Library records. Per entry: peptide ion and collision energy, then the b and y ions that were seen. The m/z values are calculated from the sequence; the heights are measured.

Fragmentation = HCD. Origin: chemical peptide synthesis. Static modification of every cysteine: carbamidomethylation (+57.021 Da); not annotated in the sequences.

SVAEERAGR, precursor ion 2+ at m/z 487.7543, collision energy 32
BEGIN PEAKS
175.119 (Intensität 695) "y1"
187.108 (Intensität 1000) "b2"
230.143 (Intensität 322) "y4^2+"
232.140 (Intensität 136) "y2"
258.145 (Intensität 169) "b3"
294.664 (Intensität 746) "y5^2+"
303.178 (Intensität 322) "y3"
359.186 (Intensität 85) "y6^2+"
394.704 (Intensität 424) "y7^2+"
444.238 (Intensität 271) "y8^2+"
459.279 (Intensität 136) "y4"
588.321 (Intensität 119) "y5"
672.331 (Intensität 153) "b6"
717.364 (Intensität 102) "y6"
743.368 (Intensität 102) "b7"
788.401 (Intensität 390) "y7"
800.390 (Intensität 288) "b8"
END PEAKS

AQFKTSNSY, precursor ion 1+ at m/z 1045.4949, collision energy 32
BEGIN PEAKS
200.103 (Intensität 1000) "b2"
347.171 (Intensität 370) "b3"
383.156 (Intensität 20) "y3"
475.266 (Intensität 130) "b4"
571.236 (Intensität 20) "y5"
576.314 (Intensität 430) "b5"
663.346 (Intensität 130) "b6"
699.331 (Intensität 290) "y6"
777.389 (Intensität 100) "b7"
846.399 (Intensität 260) "y7"
864.421 (Intensität 80) "b8"
END PEAKS

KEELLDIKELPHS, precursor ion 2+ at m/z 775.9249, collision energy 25
BEGIN PEAKS
243.109 (Intensität 230) "y2"
258.145 (Intensität 60) "b2"
340.162 (Intensität 930) "y3"
387.187 (Intensität 130) "b3"
453.246 (Intensität 150) "y4"
500.271 (Intensität 150) "b4"
582.288 (Intensität 120) "y5"
606.348 (Intensität 20) "b10^2+"
613.356 (Intensität 230) "b5"
647.356 (Intensität 180) "y11^2+"
654.874 (Intensität 40) "b11^2+"
710.383 (Intensität 290) "y6"
711.877 (Intensität 320) "y12^2+"
723.404 (Intensität 1000) "b12^2+"
728.383 (Intensität 310) "b6"
823.467 (Intensität 320) "y7"
841.467 (Intensität 220) "b7"
938.494 (Intensität 330) "y8"
969.562 (Intensität 80) "b8"
1051.578 (Intensität 240) "y9"
1098.604 (Intensität 110) "b9"
1164.662 (Intensität 100) "y10"
1211.688 (Intensität 420) "b10"
1293.705 (Intensität 90) "y11"
1308.741 (Intensität 40) "b11"
1422.747 (Intensität 30) "y12"
END PEAKS

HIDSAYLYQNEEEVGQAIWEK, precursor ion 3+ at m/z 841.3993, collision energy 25
BEGIN PEAKS
147.113 (Intensität 117) "y1"
251.150 (Intensität 65) "b2"
276.155 (Intensität 156) "y2"
400.701 (Intensität 65) "b7^2+"
462.235 (Intensität 624) "y3"
482.232 (Intensität 104) "b8^2+"
524.246 (Intensität 130) "b5"
546.261 (Intensität 13) "b9^2+"
575.319 (Intensität 234) "y4"
603.283 (Intensität 91) "b10^2+"
646.356 (Intensität 208) "y5"
667.804 (Intensität 299) "b11^2+"
687.310 (Intensität 428) "b6"
732.326 (Intensität 65) "b12^2+"
774.414 (Intensität 169) "y6"
780.370 (Intensität 39) "y13^2+"
796.847 (Intensität 65) "b13^2+"
800.394 (Intensität 1000) "b7"
831.436 (Intensität 961) "y7"
846.381 (Intensität 65) "b14^2+"
861.902 (Intensität 13) "y14^2+"
930.504 (Intensität 390) "y8"
938.921 (Intensität 26) "b16^2+"
963.457 (Intensität 506) "b8"
974.440 (Intensität 221) "b17^2+"
1059.547 (Intensität 325) "y9"
1091.516 (Intensität 312) "b9"
1124.021 (Intensität 26) "b19^2+"
1188.589 (Intensität 338) "y10"
1205.559 (Intensität 78) "b10"
1317.632 (Intensität 143) "y11"
1334.601 (Intensität 91) "b11"
1431.675 (Intensität 182) "y12"
1463.644 (Intensität 39) "b12"
1559.734 (Intensität 26) "y13"
1592.686 (Intensität 78) "b13"
1691.755 (Intensität 39) "b14"
END PEAKS

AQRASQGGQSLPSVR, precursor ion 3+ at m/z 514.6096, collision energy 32
BEGIN PEAKS
175.119 (Intensität 50) "y1"
200.103 (Intensität 20) "b2"
229.640 (Intensität 150) "y4^2+"
350.180 (Intensität 20) "b7^2+"
356.204 (Intensität 40) "b3"
361.219 (Intensität 50) "y3"
378.691 (Intensität 40) "b8^2+"
427.241 (Intensität 30) "b4"
442.720 (Intensität 30) "b9^2+"
458.272 (Intensität 1000) "y4"
486.236 (Intensität 60) "b10^2+"
514.273 (Intensität 120) "b5"
514.778 (Intensität 10) "y10^2+"
571.356 (Intensität 130) "y5"
642.332 (Intensität 130) "b6"
658.388 (Intensität 370) "y6"
671.863 (Intensität 30) "y13^2+"
699.353 (Intensität 80) "b7"
756.375 (Intensität 150) "b8"
786.447 (Intensität 60) "y7"
843.468 (Intensität 20) "y8"
884.433 (Intensität 40) "b9"
900.490 (Intensität 40) "y9"
971.465 (Intensität 70) "b10"
1084.549 (Intensität 20) "b11"
END PEAKS

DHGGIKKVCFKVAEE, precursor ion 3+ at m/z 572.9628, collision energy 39
BEGIN PEAKS
148.060 (Intensität 410) "y1"
253.093 (Intensität 1000) "b2"
277.103 (Intensität 30) "y2"
310.115 (Intensität 130) "b3"
348.140 (Intensität 20) "y3"
367.136 (Intensität 220) "b4"
368.709 (Intensität 50) "b7^2+"
447.209 (Intensität 10) "y4"
480.220 (Intensität 140) "b5"
498.258 (Intensität 20) "b9^2+"
555.287 (Intensität 30) "y9^2+"
571.792 (Intensität 50) "b10^2+"
575.304 (Intensität 60) "y5"
608.315 (Intensität 50) "b6"
635.840 (Intensität 40) "b11^2+"
685.374 (Intensität 20) "b12^2+"
704.387 (Intensität 20) "y12^2+"
720.893 (Intensität 10) "b13^2+"
722.372 (Intensität 40) "y6"
732.898 (Intensität 50) "y13^2+"
736.410 (Intensität 40) "b7"
835.478 (Intensität 20) "b8"
882.403 (Intensität 40) "y7"
981.471 (Intensität 30) "y8"
1109.566 (Intensität 20) "y9"
END PEAKS

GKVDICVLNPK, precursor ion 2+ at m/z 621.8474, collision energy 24
BEGIN PEAKS
147.113 (Intensität 20) "y1"
186.124 (Intensität 880) "b2"
244.166 (Intensität 560) "y2"
285.192 (Intensität 390) "b3"
358.208 (Intensität 330) "y3"
400.219 (Intensität 270) "b4"
422.241 (Intensität 20) "y7^2+"
471.293 (Intensität 120) "y4"
513.303 (Intensität 280) "b5"
529.289 (Intensität 20) "y9^2+"
570.361 (Intensität 110) "y5"
593.337 (Intensität 110) "y10^2+"
673.334 (Intensität 60) "b6"
730.392 (Intensität 610) "y6"
772.402 (Intensität 90) "b7"
843.476 (Intensität 350) "y7"
885.486 (Intensität 250) "b8"
958.503 (Intensität 960) "y8"
999.529 (Intensität 370) "b9"
1057.571 (Intensität 1000) "y9"
END PEAKS

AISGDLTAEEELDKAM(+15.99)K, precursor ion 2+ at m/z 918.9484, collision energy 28
BEGIN PEAKS
147.113 (Intensität 150) "y1"
185.128 (Intensität 450) "b2"
272.160 (Intensität 100) "b3"
294.148 (Intensität 200) "y2"
365.185 (Intensität 300) "y3"
444.209 (Intensität 750) "b5"
493.280 (Intensität 550) "y4"
557.293 (Intensität 200) "b6"
590.282 (Intensität 50) "y10^2+"
608.307 (Intensität 250) "y5"
640.806 (Intensität 50) "y11^2+"
658.341 (Intensität 150) "b7"
697.348 (Intensität 250) "y12^2+"
721.391 (Intensität 250) "y6"
729.378 (Intensität 100) "b8"
754.861 (Intensität 50) "y13^2+"
783.372 (Intensität 200) "y14^2+"
826.888 (Intensität 1000) "y15^2+"
850.434 (Intensität 250) "y7"
858.420 (Intensität 100) "b9"
883.430 (Intensität 150) "y16^2+"
979.477 (Intensität 350) "y8"
987.463 (Intensität 100) "b10"
1108.519 (Intensität 500) "y9"
1179.556 (Intensität 850) "y10"
1280.604 (Intensität 800) "y11"
1344.617 (Intensität 100) "b13"
1393.688 (Intensität 250) "y12"
1508.715 (Intensität 100) "y13"
1543.749 (Intensität 50) "b15"
1565.736 (Intensität 100) "y14"
1652.768 (Intensität 250) "y15"
END PEAKS

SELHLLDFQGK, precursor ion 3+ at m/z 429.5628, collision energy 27
BEGIN PEAKS
147.113 (Intensität 60) "y1"
204.134 (Intensität 200) "y2"
217.082 (Intensität 280) "b2"
240.134 (Intensität 30) "y4^2+"
290.658 (Intensität 30) "b5^2+"
332.193 (Intensität 120) "y3"
404.714 (Intensität 20) "b7^2+"
467.225 (Intensität 220) "b4"
479.261 (Intensität 1000) "y4"
535.803 (Intensität 680) "y9^2+"
580.309 (Intensität 160) "b5"
594.288 (Intensität 540) "y5"
600.325 (Intensität 230) "y10^2+"
693.393 (Intensität 30) "b6"
707.372 (Intensität 420) "y6"
808.420 (Intensität 80) "b7"
820.456 (Intensität 550) "y7"
957.515 (Intensität 30) "y8"
END PEAKS